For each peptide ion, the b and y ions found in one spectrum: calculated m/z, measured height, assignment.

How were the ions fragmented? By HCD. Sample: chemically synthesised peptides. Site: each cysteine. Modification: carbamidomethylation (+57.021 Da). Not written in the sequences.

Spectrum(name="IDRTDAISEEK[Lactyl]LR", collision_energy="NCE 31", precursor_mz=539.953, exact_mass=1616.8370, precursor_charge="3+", peaks=[(175.119, 0.78, "y_1"), (229.118, 0.23, "b_2"), (288.203, 0.86, "y_2"), (385.219, 0.29, "b_3"), (393.211, 0.10, "b_7 2+"), (417.222, 0.07, "y_6 2+"), (436.727, 0.04, "b_8 2+"), (488.319, 0.19, "y_3"), (566.796, 0.07, "y_9 2+"), (601.294, 0.49, "b_5"), (617.362, 0.25, "y_4"), (672.331, 1.00, "b_6"), (695.370, 0.04, "y_11 2+"), (746.404, 0.38, "y_5"), (785.415, 0.34, "b_7"), (833.436, 0.64, "y_6"), (872.447, 0.08, "b_8"), (1001.490, 0.03, "b_9")])

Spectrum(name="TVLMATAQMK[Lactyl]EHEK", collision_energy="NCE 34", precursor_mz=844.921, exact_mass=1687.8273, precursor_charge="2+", peaks=[(147.113, 0.26, "y_1"), (201.123, 1.00, "b_2"), (276.155, 0.05, "y_2"), (314.207, 0.63, "b_3"), (413.214, 0.30, "y_3"), (445.248, 0.06, "b_4"), (542.257, 0.22, "y_4"), (587.282, 0.05, "y_9 2+"), (622.801, 0.06, "y_10 2+"), (688.321, 0.09, "y_11 2+"), (742.373, 0.22, "y_5"), (744.863, 0.11, "y_12 2+"), (873.413, 0.21, "y_6"), (1001.472, 0.18, "y_7"), (1072.509, 0.48, "y_8"), (1173.557, 0.76, "y_9"), (1244.594, 0.59, "y_10"), (1375.634, 0.37, "y_11"), (1488.719, 0.22, "y_12")])

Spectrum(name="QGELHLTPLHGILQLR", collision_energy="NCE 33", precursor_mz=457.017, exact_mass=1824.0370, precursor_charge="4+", peaks=[(175.119, 0.27, "y_1"), (288.203, 0.82, "y_2"), (416.262, 0.23, "y_3"), (418.759, 0.63, "y_7 2+"), (466.617, 0.17, "y_12 3+"), (504.312, 0.04, "y_13 3+"), (523.827, 0.23, "y_9 2+"), (529.346, 0.41, "y_4"), (565.273, 0.05, "b_5"), (574.351, 0.17, "y_10 2+"), (630.893, 0.07, "y_11 2+"), (642.430, 0.23, "y_5"), (699.451, 1.00, "y_6"), (836.510, 0.28, "y_7"), (949.594, 0.04, "y_8"), (1046.647, 0.10, "y_9")])

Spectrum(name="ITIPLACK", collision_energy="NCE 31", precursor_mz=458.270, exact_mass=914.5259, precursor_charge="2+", peaks=[(147.113, 0.14, "y_1"), (215.139, 0.29, "b_2"), (294.662, 0.18, "y_5 2+"), (307.143, 0.16, "y_2"), (351.204, 0.05, "y_6 2+"), (378.181, 0.17, "y_3"), (401.728, 0.01, "y_7 2+"), (491.265, 0.07, "y_4"), (588.317, 1.00, "y_5"), (609.397, 0.01, "b_6"), (701.401, 0.22, "y_6"), (802.449, 0.19, "y_7")])

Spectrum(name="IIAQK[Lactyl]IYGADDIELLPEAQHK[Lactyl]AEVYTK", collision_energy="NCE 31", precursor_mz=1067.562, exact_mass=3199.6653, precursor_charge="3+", peaks=[(147.113, 0.07, "y_1"), (227.175, 0.36, "b_2"), (248.160, 0.09, "y_2"), (298.213, 0.13, "b_3"), (370.239, 0.01, "b_6 2+"), (411.224, 0.25, "y_3"), (426.271, 0.15, "b_4"), (510.292, 0.16, "y_4"), (524.277, 0.03, "y_8 2+"), (588.306, 0.01, "y_9 2+"), (623.825, 0.03, "y_10 2+"), (626.387, 0.49, "b_5"), (630.827, 0.02, "b_11 2+"), (639.335, 0.06, "y_5"), (687.369, 0.04, "b_12 2+"), (688.346, 0.10, "y_11 2+"), (710.372, 0.10, "y_6"), (736.873, 0.26, "y_12 2+"), (739.471, 0.21, "b_6"), (793.415, 0.07, "y_13 2+"), (849.957, 0.01, "y_14 2+"), (902.535, 0.09, "b_7"), (910.488, 0.05, "y_7"), (914.478, 0.05, "y_15 2+"), (959.556, 0.01, "b_8"), (971.020, 0.04, "y_16 2+"), (1028.533, 0.03, "y_17 2+"), (1047.547, 0.05, "y_8"), (1086.047, 0.25, "y_18 2+"), (1121.566, 0.07, "y_19 2+"), (1145.620, 0.01, "b_10"), (1150.076, 0.45, "y_20 2+"), (1175.605, 0.11, "y_9"), (1231.608, 0.55, "y_21 2+"), (1246.643, 0.05, "y_10"), (1260.647, 0.06, "b_11"), (1288.150, 0.37, "y_22 2+"), (1346.197, 0.01, "b_23 2+"), (1373.731, 0.04, "b_12"), (1388.208, 0.05, "y_23 2+"), (1472.738, 1.00, "y_12"), (1487.756, 0.10, "y_25 2+"), (1502.774, 0.04, "b_13"), (1585.822, 0.19, "y_13"), (1698.906, 0.05, "y_14")])

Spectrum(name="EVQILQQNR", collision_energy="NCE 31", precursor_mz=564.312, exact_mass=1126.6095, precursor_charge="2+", peaks=[(175.119, 0.54, "y_1"), (229.118, 0.16, "b_2"), (273.143, 0.05, "y_4 2+"), (289.162, 0.27, "y_2"), (329.685, 0.05, "y_5 2+"), (357.177, 0.36, "b_3"), (386.227, 0.02, "y_6 2+"), (417.220, 0.23, "y_3"), (499.791, 0.01, "y_8 2+"), (545.279, 0.66, "y_4"), (583.345, 0.02, "b_5"), (658.363, 1.00, "y_5"), (711.404, 0.01, "b_6"), (771.447, 0.62, "y_6"), (899.506, 0.33, "y_7")])

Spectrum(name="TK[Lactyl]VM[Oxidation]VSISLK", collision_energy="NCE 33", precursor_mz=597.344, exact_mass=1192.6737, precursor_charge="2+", peaks=[(147.113, 0.41, "y_1"), (260.197, 0.10, "y_2"), (274.176, 0.07, "y_5 2+"), (302.171, 1.00, "b_2"), (347.229, 0.36, "y_3"), (401.239, 0.25, "b_3"), (446.762, 0.06, "y_8 2+"), (460.313, 0.09, "y_4"), (546.820, 0.10, "y_9 2+"), (547.345, 0.24, "y_5"), (548.275, 0.10, "b_4"), (646.413, 0.24, "y_6"), (647.343, 0.04, "b_5"), (793.449, 0.47, "y_7"), (892.517, 0.90, "y_8"), (934.491, 0.45, "b_8"), (1092.633, 0.08, "y_9")])

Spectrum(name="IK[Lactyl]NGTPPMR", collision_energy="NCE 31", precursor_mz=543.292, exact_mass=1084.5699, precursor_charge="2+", peaks=[(175.119, 0.18, "y_1"), (306.159, 0.01, "y_2"), (314.207, 0.29, "b_2"), (403.212, 0.07, "y_3"), (428.250, 0.09, "b_3"), (485.272, 0.02, "b_4"), (486.750, 0.02, "y_8 2+"), (500.265, 0.46, "y_4"), (586.320, 0.02, "b_5"), (601.313, 0.04, "y_5"), (658.334, 0.22, "y_6"), (772.377, 1.00, "y_7"), (911.466, 0.01, "b_8"), (972.493, 0.09, "y_8")])

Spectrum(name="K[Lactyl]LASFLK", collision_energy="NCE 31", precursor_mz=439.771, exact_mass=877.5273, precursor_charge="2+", peaks=[(147.113, 0.53, "y_1"), (236.642, 0.03, "b_4 2+"), (260.197, 0.15, "y_2"), (310.176, 0.01, "b_5 2+"), (314.207, 0.23, "b_2"), (385.245, 0.11, "b_3"), (407.265, 0.09, "y_3"), (494.297, 0.11, "y_4"), (565.334, 1.00, "y_5"), (678.419, 0.52, "y_6"), (732.429, 0.01, "b_6")])

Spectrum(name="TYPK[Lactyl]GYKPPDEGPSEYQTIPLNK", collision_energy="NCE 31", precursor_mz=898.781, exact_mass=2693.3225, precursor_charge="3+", peaks=[(131.081, 0.01, "y_2 2+"), (147.113, 0.09, "y_1"), (261.156, 0.30, "y_2"), (265.118, 0.15, "b_2"), (310.158, 0.01, "b_5 2+"), (374.240, 0.03, "y_3"), (471.293, 1.00, "y_4"), (584.377, 0.06, "y_5"), (645.340, 0.08, "y_11 2+"), (685.424, 0.08, "y_6"), (738.372, 0.01, "y_13 2+"), (782.372, 0.02, "b_6"), (795.378, 0.04, "b_14 2+"), (795.886, 0.01, "y_14 2+"), (813.483, 0.06, "y_7"), (844.412, 0.01, "y_15 2+"), (859.899, 0.01, "b_15 2+"), (892.939, 0.13, "y_16 2+"), (956.986, 0.01, "y_17 2+"), (976.546, 0.10, "y_8"), (1005.460, 0.01, "b_17 2+"), (1067.029, 0.10, "y_19 2+"), (1104.572, 0.01, "b_9"), (1105.589, 0.01, "y_9"), (1112.526, 0.03, "b_19 2+"), (1161.052, 0.01, "b_20 2+"), (1167.087, 0.02, "y_20 2+"), (1192.621, 0.02, "y_10"), (1215.613, 0.09, "y_21 2+"), (1217.594, 0.01, "b_21 2+"), (1289.674, 0.02, "y_11"), (1346.695, 0.01, "y_12"), (1348.642, 0.01, "b_11"), (1475.738, 0.01, "y_13"), (1589.748, 0.01, "b_14"), (1718.791, 0.01, "b_15"), (1784.870, 0.06, "y_16")])

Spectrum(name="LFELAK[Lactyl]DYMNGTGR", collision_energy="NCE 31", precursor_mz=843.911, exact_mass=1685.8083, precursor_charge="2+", peaks=[(175.119, 0.62, "y_1"), (232.140, 0.21, "y_2"), (261.160, 0.88, "b_2"), (333.188, 0.04, "y_3"), (390.202, 1.00, "b_3"), (390.210, 1.00, "y_4"), (457.195, 0.03, "y_8 2+"), (503.286, 0.13, "b_4"), (504.252, 0.26, "y_5"), (526.769, 0.05, "b_8 2+"), (557.253, 0.52, "y_9 2+"), (574.324, 0.13, "b_5"), (592.772, 0.01, "y_10 2+"), (635.293, 0.25, "y_6"), (728.345, 0.09, "b_12 2+"), (774.440, 0.01, "b_6"), (798.356, 0.48, "y_7"), (913.383, 0.78, "y_8"), (1113.499, 0.66, "y_9"), (1184.536, 0.67, "y_10"), (1297.613, 0.23, "b_10"), (1297.620, 0.23, "y_11"), (1426.663, 0.16, "y_12")])

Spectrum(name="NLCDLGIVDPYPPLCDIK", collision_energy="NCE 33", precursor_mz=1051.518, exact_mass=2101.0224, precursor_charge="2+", peaks=[(147.113, 0.28, "y_1"), (228.134, 0.27, "b_2"), (260.197, 0.20, "y_2"), (375.224, 0.05, "y_3"), (388.165, 0.06, "b_3"), (503.192, 0.10, "b_4"), (745.391, 0.06, "y_6"), (786.381, 0.06, "b_7"), (842.444, 1.00, "y_7"), (1102.560, 0.23, "y_9"), (1217.587, 0.08, "y_10")])